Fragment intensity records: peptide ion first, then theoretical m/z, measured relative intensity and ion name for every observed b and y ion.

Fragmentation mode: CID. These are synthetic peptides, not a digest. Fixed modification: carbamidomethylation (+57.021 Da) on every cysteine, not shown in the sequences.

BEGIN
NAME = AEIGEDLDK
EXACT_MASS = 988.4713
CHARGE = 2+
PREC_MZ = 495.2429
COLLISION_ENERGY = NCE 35
mz 201.087 intensity 0.390 b2
mz 262.140 intensity 0.030 y2
mz 314.171 intensity 0.130 b3
mz 371.193 intensity 0.020 b4
mz 375.224 intensity 0.030 y3
mz 395.203 intensity 0.200 y7^2+
mz 459.724 intensity 0.020 y8^2+
mz 490.251 intensity 0.030 y4
mz 615.262 intensity 0.020 b6
mz 619.293 intensity 0.060 y5
mz 676.315 intensity 0.710 y6
mz 728.346 intensity 0.020 b7
mz 789.399 intensity 1.000 y7
mz 843.373 intensity 0.040 b8
END

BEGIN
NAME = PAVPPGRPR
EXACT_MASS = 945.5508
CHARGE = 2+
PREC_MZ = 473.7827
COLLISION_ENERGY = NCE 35
mz 169.097 intensity 0.160 b2
mz 175.119 intensity 0.120 y1
mz 243.151 intensity 0.040 y4^2+
mz 268.166 intensity 0.130 b3
mz 272.172 intensity 0.070 y2
mz 291.677 intensity 0.070 y5^2+
mz 338.200 intensity 0.010 b7^2+
mz 340.204 intensity 1.000 y6^2+
mz 365.218 intensity 0.190 b4
mz 386.727 intensity 0.060 b8^2+
mz 389.738 intensity 0.360 y7^2+
mz 425.256 intensity 0.130 y8^2+
mz 428.273 intensity 0.140 y3
mz 462.271 intensity 0.410 b5
mz 485.294 intensity 0.040 y4
mz 519.293 intensity 0.050 b6
mz 582.347 intensity 0.200 y5
mz 675.394 intensity 0.060 b7
mz 679.400 intensity 0.490 y6
mz 772.446 intensity 0.060 b8
mz 778.468 intensity 0.030 y7
END

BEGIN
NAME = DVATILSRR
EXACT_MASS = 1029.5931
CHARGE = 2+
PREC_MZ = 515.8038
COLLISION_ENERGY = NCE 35
mz 175.119 intensity 0.070 y1
mz 215.103 intensity 0.070 b2
mz 286.140 intensity 0.030 b3
mz 322.714 intensity 0.020 y5^2+
mz 373.238 intensity 0.050 y6^2+
mz 387.187 intensity 0.040 b4
mz 408.756 intensity 0.100 y7^2+
mz 418.252 intensity 0.030 y3
mz 458.290 intensity 1.000 y8^2+
mz 500.271 intensity 0.020 b5
mz 531.336 intensity 0.040 y4
mz 644.420 intensity 0.020 y5
mz 745.468 intensity 0.020 y6
mz 816.505 intensity 0.010 y7
mz 856.489 intensity 0.090 b8
END

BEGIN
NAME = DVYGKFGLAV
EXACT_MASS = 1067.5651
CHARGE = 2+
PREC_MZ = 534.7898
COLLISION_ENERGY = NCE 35
mz 189.123 intensity 0.040 y2
mz 215.103 intensity 0.210 b2
mz 378.166 intensity 0.090 b3
mz 427.742 intensity 0.440 y8^2+
mz 435.187 intensity 0.030 b4
mz 440.732 intensity 0.010 b8^2+
mz 476.250 intensity 0.220 b9^2+
mz 477.276 intensity 0.020 y9^2+
mz 506.297 intensity 0.130 y5
mz 563.282 intensity 0.050 b5
mz 634.392 intensity 0.030 y6
mz 691.414 intensity 0.290 y7
mz 710.351 intensity 0.020 b6
mz 767.372 intensity 0.010 b7
mz 854.477 intensity 1.000 y8
mz 880.456 intensity 0.140 b8
mz 951.493 intensity 0.100 b9
END